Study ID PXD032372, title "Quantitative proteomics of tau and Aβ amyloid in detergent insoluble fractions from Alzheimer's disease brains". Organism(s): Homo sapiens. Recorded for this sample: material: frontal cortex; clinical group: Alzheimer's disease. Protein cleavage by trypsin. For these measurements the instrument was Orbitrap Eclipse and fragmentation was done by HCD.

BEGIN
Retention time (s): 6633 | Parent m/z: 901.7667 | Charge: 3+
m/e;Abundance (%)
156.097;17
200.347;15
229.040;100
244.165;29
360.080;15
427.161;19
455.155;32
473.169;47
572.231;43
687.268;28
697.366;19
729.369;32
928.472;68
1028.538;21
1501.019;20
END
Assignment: C(+39.99)ESLVDIYSQLQQEVGAAGGELEPK
Confidence: 40%
Other possibilities: -
Annotated peaks: y2 (244.165) | y7 (729.369) | y10 (928.472) | b3 (360.080) | b4 (473.169) | b5 (572.231) | b6 (687.268) | b4-H2O (455.155)